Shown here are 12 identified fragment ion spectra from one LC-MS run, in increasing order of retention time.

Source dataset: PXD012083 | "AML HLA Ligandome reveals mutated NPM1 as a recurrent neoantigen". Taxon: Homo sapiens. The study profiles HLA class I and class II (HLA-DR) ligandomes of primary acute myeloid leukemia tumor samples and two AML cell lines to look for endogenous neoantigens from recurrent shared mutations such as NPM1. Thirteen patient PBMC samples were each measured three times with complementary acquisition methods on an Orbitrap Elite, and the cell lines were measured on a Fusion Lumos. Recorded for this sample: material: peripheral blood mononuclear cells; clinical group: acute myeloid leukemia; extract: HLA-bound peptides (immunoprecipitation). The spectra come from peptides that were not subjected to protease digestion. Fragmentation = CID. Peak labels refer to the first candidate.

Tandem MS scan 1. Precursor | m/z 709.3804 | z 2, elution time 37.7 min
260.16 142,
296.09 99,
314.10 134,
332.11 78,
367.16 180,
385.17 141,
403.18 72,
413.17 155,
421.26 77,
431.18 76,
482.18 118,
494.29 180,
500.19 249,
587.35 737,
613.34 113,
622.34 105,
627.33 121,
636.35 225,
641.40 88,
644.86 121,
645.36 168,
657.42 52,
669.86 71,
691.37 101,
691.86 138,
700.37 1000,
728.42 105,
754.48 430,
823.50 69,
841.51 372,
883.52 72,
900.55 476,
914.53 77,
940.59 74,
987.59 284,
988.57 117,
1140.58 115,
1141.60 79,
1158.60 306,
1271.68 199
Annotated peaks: precursor-H2O 2+ = 700.37, y11 2+ = 587.35, y8 = 900.55, b11 = 1158.60, y9 = 987.59, b5-H2O = 500.19, b12 2+ = 636.35, b12 = 1271.68, y9 2+ = 494.29, y12 2+ 13C = 645.36, b4-H2O = 413.17, y2 = 260.16, b3-H2O = 314.10, y12 2+ = 644.86, b12-H2O 2+ = 627.33, b11-H2O = 1140.58, internal PKKSTV = 641.40, b3 = 332.11, b4 = 431.18, y8-NH3 = 883.52, a4 = 403.18
Leading candidate: EDSVSPKKSTVLQ
Probability: 99%

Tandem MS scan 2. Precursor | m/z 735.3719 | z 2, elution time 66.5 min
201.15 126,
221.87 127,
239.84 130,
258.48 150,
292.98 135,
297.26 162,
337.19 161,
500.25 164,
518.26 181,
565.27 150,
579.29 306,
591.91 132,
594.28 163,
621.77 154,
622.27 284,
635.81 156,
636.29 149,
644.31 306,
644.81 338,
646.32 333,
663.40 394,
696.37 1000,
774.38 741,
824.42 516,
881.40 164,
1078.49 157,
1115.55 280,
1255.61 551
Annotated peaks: y6 = 696.37, b7 = 774.38, b11 = 1255.61, y7 = 824.42, b6 = 646.32, internal PQQQP = 579.29, y9 = 1115.55, b5 = 518.26, b5-H2O = 500.25, b4-H2O = 337.19
Leading candidate: SAPVYQQPQQQPV
Probability: 90%

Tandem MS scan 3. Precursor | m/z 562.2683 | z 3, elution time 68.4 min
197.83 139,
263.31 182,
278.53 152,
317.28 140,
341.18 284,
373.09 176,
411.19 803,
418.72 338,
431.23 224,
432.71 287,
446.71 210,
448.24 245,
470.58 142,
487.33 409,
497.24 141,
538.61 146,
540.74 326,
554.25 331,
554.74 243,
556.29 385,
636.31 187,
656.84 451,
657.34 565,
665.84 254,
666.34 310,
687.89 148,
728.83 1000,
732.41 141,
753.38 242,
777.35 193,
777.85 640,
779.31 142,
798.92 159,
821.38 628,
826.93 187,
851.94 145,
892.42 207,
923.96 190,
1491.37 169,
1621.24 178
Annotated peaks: b13 2+ = 728.83, y7 2+ = 411.19, y14-NH3 2+ = 777.85, y7 = 821.38, b8 2+ = 432.71, y8 2+ = 446.71, y8 = 892.42, b14 2+ = 777.35
Leading candidate: LDHQDAIAPEHNDPI
Probability: 90%

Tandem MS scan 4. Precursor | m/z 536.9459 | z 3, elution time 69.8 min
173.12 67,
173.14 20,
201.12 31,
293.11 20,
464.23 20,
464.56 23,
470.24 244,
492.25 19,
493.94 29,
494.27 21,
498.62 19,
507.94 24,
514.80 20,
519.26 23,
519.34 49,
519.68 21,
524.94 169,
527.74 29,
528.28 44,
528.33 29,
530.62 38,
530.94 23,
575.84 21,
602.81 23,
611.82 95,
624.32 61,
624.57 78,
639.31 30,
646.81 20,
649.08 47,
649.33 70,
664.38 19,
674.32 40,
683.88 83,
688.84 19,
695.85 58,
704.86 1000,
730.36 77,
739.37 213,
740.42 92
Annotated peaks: y13 2+ = 704.86, y13 3+ = 470.24, b14 2+ = 739.37, y12 2+ = 611.82, b14-H2O 2+ = 730.36, y13-H2O 2+ = 695.85, b2 = 201.12, y14 3+ = 507.94, precursor-H2O 3+ = 530.94, y12-H2O 2+ = 602.81, b13 2+ = 688.84
Leading candidate: SLWEQKGGSKTSSTI
Probability: 90%

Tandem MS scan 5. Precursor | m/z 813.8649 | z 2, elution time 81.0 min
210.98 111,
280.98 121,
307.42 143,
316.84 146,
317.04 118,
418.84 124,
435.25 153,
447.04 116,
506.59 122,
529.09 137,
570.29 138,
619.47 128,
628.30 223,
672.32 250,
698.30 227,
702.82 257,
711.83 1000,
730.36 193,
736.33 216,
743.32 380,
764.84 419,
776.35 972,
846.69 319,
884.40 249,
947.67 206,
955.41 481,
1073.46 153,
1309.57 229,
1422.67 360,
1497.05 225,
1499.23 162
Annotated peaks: b14 2+ = 711.83, b15 2+ = 776.35, b9 = 955.41, b7 = 743.32, b14 = 1422.67, b14-H2O 2+ = 702.82, y7 = 672.32, y9 = 884.40, b13 = 1309.57, b6 = 628.30
Leading candidate: GDRLGEDPDPDAAIEG
Probability: 90%

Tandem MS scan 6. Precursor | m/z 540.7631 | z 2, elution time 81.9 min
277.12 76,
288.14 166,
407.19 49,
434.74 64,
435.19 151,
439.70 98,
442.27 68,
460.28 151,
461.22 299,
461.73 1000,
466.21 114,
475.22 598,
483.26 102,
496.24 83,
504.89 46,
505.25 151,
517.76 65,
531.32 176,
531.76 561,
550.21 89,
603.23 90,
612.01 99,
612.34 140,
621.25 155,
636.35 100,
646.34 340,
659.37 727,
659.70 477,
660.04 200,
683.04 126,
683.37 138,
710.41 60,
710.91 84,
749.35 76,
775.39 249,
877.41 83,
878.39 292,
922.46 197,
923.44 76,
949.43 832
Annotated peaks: y8 2+ = 461.73, b9 = 949.43, b9 2+ = 475.22, precursor-H2O 2+ = 531.76, y6 = 646.34, b8 = 878.39, y7 = 775.39, y8 = 922.46, y5 = 531.32, b3-H2O = 288.14, b6 = 621.25, y9 2+ = 505.25, y4 = 460.28, b4 = 435.19, b9-H2O 2+ = 466.21, b8 2+ = 439.70, b5 = 550.21, y9-H2O 2+ = 496.24, internal FE = 277.12, b7 = 749.35, y4-H2O = 442.27
Leading candidate: ASFEDAKEAL
Probability: 99%

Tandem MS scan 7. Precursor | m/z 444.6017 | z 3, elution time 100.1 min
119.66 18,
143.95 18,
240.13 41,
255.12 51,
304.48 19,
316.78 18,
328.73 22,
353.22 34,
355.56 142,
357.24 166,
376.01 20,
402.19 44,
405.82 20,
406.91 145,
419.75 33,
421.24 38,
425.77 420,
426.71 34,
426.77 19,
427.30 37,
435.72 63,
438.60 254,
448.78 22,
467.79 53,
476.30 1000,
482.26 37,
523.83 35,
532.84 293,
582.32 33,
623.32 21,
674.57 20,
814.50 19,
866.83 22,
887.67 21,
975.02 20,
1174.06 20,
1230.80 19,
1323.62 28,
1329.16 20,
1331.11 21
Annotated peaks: y8 2+ = 476.30, y7 2+ = 425.77, y9 2+ = 532.84, precursor-H2O 3+ = 438.60, y6 2+ = 357.24, y9 3+ = 355.56, y8-NH3 2+ = 467.79, a3 = 240.13, b5 = 482.26, y9-H2O 2+ = 523.83, y5 2+ = 328.73
Leading candidate: (-17.03)-QGVLTHGRVRLL
Probability: 90%

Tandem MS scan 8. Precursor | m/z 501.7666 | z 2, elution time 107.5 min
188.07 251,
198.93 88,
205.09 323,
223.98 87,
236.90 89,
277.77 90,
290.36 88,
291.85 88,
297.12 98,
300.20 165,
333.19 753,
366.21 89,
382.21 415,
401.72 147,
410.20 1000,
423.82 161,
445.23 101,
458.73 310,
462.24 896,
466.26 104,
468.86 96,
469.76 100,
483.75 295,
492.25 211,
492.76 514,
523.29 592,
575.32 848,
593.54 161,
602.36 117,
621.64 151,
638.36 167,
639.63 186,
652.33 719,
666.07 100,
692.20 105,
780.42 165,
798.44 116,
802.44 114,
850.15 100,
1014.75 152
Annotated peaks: b5-H2O = 410.20, y3 = 462.24, y4 = 575.32, y2 = 333.19, b7-H2O = 652.33, b6-H2O = 523.29, precursor-H2O 2+ = 492.76, y1 = 205.09, b8-H2O = 780.42, y7 2+ = 401.72, b8 = 798.44, y7 = 802.44, b4-H2O = 297.12
Leading candidate: EAGGLLEKW
Probability: 99%

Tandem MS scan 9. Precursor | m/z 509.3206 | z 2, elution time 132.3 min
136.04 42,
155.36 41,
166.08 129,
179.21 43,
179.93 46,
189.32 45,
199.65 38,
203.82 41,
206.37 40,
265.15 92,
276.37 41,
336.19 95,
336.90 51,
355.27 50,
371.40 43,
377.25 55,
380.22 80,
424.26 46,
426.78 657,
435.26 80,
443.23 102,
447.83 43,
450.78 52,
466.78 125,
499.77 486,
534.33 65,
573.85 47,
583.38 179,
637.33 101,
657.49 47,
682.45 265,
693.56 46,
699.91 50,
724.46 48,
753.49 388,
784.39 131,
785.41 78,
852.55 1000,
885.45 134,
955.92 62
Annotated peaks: b8 = 852.55, b8 2+ = 426.78, b7 = 753.49, b6 = 682.45, b5 = 583.38, y3 = 336.19, y2 = 265.15, y4 = 435.26, y5 = 534.33, b7 2+ = 377.25, b3 = 355.27
Leading candidate: KILEVVAVF
Probability: 99%

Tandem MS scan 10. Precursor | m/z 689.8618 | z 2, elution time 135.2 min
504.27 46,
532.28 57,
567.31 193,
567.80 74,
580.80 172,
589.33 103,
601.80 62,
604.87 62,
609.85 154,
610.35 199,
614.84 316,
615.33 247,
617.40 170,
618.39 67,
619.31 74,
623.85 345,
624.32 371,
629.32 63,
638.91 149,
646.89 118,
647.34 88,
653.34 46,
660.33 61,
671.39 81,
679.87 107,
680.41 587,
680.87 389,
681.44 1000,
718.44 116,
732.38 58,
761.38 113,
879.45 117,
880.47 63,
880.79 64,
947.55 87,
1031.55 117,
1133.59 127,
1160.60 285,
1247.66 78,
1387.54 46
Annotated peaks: precursor-H2O 2+ = 680.87, b11 2+ = 624.32, b10 = 1160.60, b10 2+ = 580.80, y7 = 879.45, b9 = 1031.55, b6 = 647.34, y5 = 619.31, b6-H2O = 629.32, y6 = 732.38, y4 = 504.27
Leading candidate: SVALEFLDRESI
Probability: 99%

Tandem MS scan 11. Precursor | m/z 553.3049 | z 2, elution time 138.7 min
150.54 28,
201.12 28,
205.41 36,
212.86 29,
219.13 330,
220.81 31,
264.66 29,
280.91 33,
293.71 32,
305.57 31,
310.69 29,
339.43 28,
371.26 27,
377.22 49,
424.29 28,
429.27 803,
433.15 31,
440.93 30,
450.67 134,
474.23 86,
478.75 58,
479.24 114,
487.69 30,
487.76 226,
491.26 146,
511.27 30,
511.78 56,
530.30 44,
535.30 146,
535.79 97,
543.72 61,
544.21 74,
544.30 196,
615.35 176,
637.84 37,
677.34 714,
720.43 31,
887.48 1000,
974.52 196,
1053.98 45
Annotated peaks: b7 = 887.48, y4 = 429.27, b5 = 677.34, y2 = 219.13, b8 2+ = 487.76, precursor-H2O 2+ = 544.30, b8 = 974.52, y5 = 615.35, b4 = 491.26, b8-NH3 2+ = 479.24, b4-NH3 = 474.23, b3 = 377.22, internal NWPI = 511.27, y2-H2O = 201.12
Leading candidate: KTFNWPISL
Probability: 99%

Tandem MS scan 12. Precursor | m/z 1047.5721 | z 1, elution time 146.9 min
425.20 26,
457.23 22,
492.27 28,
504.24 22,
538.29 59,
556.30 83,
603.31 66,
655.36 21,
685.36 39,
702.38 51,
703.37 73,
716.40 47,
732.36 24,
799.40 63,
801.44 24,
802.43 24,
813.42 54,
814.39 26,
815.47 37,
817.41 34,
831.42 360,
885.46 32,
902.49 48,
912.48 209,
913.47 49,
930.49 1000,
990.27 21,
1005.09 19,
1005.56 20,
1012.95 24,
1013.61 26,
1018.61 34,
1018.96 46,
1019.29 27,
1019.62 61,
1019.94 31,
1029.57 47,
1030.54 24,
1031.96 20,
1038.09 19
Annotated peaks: b8 = 930.49, b7 = 831.42, b8-H2O = 912.48, b5 = 556.30, b6 = 703.37, b5-H2O = 538.29, b7-H2O = 813.42, y6-H2O = 702.38, b8-NH3 = 913.47, a8 = 902.49, precursor-H2O = 1029.57, b6-H2O = 685.36, y4 = 492.27, b4-H2O = 425.20, y7-NH3 = 802.43, precursor-NH3 = 1030.54, internal DIFQ = 504.24
Leading candidate: EVVDIFQVV
Probability: 99%